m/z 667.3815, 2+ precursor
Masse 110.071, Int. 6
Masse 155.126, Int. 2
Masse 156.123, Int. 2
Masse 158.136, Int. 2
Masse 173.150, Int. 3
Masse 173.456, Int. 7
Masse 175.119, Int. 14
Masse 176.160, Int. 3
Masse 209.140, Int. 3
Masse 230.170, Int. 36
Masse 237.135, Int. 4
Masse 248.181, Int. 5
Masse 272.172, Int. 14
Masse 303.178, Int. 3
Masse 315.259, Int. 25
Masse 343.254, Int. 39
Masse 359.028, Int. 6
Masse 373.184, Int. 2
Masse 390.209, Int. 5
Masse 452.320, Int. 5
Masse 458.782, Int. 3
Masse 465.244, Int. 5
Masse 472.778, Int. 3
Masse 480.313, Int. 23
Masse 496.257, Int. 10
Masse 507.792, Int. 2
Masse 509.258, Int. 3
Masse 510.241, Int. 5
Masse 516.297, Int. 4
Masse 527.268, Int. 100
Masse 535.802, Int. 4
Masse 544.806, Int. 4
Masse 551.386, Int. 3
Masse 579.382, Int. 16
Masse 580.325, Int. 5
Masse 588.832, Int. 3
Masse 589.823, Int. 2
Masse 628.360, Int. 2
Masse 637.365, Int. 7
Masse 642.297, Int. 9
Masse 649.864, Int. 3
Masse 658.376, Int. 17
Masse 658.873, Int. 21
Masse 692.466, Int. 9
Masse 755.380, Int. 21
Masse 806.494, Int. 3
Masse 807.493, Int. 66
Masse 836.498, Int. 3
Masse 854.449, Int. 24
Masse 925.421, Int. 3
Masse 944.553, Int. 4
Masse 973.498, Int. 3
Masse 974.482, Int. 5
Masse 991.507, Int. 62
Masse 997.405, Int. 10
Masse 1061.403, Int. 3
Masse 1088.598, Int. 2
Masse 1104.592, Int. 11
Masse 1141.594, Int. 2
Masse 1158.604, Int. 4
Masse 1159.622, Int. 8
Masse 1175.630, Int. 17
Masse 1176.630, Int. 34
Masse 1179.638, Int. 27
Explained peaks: 527.268: y5, 807.493: b5, 991.507: y9, 343.254: b1, 230.170: intact tag, 315.259: a1, 854.449: y8, 480.313: b2, 658.873: precursor-NH3++, 755.380: y7, 658.376: precursor-H2O++, 579.382: b3, 175.119: y1, 496.257: y9++, 642.297: y6, 692.466: b4, 110.071: Imm-H, 974.482: y9-NH3, 580.325: b9++, 465.244: int HVID, 390.209: y4, 510.241: y5-NH3, 452.320: a2, 237.135: int HV, 516.297: b7++, 944.553: b6, 535.802: b8-H2O++, 544.806: b8++, 551.386: a3, 472.778: b6++, 209.140: int HV-CO, 973.498: y9-H2O, 509.258: y5-H2O, 303.178: y3, 373.184: y4-NH3, 1088.598: b8
Candidate: [+229.1629]-IHVIDHSGAR, probability 0.99
Modified residues: a TMT 6/10/11-plex tag on the N-terminus
Molecular formula: C55[13C]4H97N18[15N]O16
Monoisotopic mass: 1332.7465 Da
Protein match: Tubulin-folding cofactor B (TBCB, Q99426)
Protein's organism: Homo sapiens
Residues the ladder does not order: none

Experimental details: The biological source of the sample is Homo sapiens. Sperm proteins digested with trypsin; label-free LC-MS/MS proteomics and analysis of lysine modifications (trimethyl, butyryl, propionyl, malonyl). Sample conditions: material: sperm from semen; clinical group: normal. Protein cleavage by trypsin. The instrument in this experiment was Orbitrap Fusion; ions were fragmented by HCD.